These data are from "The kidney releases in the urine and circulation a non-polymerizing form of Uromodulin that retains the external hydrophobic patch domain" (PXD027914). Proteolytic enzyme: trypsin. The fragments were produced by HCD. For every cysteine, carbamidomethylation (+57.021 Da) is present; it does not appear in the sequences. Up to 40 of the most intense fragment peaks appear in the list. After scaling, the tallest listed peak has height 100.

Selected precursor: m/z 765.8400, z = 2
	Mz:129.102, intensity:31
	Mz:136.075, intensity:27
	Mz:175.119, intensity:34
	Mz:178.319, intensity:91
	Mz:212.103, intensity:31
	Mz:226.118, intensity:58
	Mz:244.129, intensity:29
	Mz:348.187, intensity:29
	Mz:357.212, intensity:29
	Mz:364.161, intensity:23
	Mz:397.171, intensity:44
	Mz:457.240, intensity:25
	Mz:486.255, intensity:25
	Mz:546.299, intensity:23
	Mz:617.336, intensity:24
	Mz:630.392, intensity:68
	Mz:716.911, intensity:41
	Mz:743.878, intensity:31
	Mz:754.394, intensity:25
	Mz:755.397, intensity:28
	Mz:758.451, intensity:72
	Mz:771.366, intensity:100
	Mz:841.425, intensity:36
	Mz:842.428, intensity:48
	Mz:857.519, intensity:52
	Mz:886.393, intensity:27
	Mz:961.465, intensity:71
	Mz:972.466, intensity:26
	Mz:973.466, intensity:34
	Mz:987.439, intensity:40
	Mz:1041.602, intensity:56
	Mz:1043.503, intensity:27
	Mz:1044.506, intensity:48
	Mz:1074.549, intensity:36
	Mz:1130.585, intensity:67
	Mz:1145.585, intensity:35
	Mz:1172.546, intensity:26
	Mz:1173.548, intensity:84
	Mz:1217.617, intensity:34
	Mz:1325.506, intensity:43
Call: (-17.03)-QAVDFTDPYYSNK
Certainty: 90%
Modifications: cyclisation to pyroglutamate on the N-terminus | Monoisotopic mass: 1529.6674 Da | Share of listed intensity explained: 19% | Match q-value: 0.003
Fragment assignments: y1-H2O+ 129.102, Y immonium 136.075, y2-NH3+ 244.129, y3+ 348.187, b4+ 397.171, y6+ 771.366, y7+ 886.393, y8+ 987.439